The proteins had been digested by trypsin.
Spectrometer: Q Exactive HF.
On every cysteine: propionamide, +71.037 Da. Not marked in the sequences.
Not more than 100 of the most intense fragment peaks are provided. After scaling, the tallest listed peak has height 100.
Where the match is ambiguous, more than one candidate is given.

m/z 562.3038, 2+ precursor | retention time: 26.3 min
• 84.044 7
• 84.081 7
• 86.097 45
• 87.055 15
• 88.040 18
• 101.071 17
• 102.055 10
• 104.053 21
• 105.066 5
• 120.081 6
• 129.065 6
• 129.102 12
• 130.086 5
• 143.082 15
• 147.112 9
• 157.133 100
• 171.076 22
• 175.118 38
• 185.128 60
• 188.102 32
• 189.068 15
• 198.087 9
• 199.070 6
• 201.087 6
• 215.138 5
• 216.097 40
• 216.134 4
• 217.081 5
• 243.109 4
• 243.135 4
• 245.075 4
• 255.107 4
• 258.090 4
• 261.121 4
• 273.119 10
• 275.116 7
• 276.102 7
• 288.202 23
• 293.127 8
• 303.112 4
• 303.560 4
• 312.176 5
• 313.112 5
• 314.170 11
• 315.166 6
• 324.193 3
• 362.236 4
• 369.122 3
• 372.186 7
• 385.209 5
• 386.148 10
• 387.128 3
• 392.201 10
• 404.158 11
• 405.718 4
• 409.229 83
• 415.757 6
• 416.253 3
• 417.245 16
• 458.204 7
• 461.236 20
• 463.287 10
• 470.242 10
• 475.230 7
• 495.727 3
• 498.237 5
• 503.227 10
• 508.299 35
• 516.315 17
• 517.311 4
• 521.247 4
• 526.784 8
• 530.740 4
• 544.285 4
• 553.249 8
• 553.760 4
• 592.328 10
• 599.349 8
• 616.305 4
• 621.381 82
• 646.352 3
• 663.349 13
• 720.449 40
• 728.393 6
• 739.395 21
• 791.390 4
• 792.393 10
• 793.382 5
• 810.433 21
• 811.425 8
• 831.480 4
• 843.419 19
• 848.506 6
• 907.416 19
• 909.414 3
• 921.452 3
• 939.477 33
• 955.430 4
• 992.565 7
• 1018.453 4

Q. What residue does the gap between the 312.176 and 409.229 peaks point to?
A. The spacing of 97.053 matches proline (P), whose residue mass is 97.053.

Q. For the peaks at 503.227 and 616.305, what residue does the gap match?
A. The gap equals 113.078 and corresponds to leucine or isoleucine (L/I), which has a residue mass of 113.084.

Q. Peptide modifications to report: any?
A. No modifications to list.

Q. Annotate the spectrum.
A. Q-NH3 immonium 84.044, L/I immonium 86.097, Q immonium 101.071, M immonium 104.053, y1 175.118, b2 189.068, int(GSQ-H2O) 255.107, b3-H2O 258.090, int(GSQ) 273.119, b3 276.102, y2 312.176, int(SQV) 315.166, int(GSQV) 372.186, b4-H2O 386.148, b4-NH3 387.128, y3-NH3 392.201, b4 404.158, y3 409.229, a5 475.230, b5 503.227, y4 508.299, b6 616.305, y5 621.381, y6 720.449, y7-NH3 831.480, y7 848.506, y9 992.565

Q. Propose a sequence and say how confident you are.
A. MGSQVIVPHR
Certainty: confident
Likely co-fragmented peptide: NTDEM(+15.99)VELR, charge 2, m/z 561.76; its peaks: b2 216.097, y2 288.202, y3 417.245, y4 516.315, y5 663.349, y6 792.393, y7 907.416